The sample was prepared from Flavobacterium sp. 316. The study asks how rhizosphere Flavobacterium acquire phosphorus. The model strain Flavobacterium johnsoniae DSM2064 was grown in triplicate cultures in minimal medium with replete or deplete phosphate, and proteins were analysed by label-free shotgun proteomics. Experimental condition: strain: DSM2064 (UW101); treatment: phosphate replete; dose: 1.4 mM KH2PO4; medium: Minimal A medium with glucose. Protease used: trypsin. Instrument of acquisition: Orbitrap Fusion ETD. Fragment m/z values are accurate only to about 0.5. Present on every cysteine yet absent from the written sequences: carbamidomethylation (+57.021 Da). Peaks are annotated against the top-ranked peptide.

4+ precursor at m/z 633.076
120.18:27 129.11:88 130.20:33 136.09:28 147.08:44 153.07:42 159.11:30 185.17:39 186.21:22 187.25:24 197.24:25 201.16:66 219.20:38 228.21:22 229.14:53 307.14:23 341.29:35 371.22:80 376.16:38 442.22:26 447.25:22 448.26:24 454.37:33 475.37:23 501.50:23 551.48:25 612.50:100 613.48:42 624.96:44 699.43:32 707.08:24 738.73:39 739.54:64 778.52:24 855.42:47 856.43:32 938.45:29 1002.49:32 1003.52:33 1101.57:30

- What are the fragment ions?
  [(147.08, "y1"), (448.26, "y4"), (699.43, "y6"), (855.42, "y8"), (1002.49, "y9"), (1101.57, "y10"), (551.48, "y10++"), (624.96, "y11++"), (738.73, "y13++"), (228.21, "b2"), (341.29, "b3"), (454.37, "b4"), (612.50, "b6"), (307.14, "b6++"), (129.11, "y1-H2O"), (201.16, "y2-NH3"), (778.52, "b8-H2O"), (120.18, "immonium F"), (613.48, "b6 isotope"), (856.43, "y8 isotope")]

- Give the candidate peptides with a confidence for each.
  KVIISAPSADAPMFVM(ox)GVNHETAK, high

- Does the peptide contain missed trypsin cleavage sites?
  1, C-terminal to K1.

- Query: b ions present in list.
  b2, b3, b4 and b6.

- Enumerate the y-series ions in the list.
  y1, y4, y6, y8, y9, y10, y11 and y13.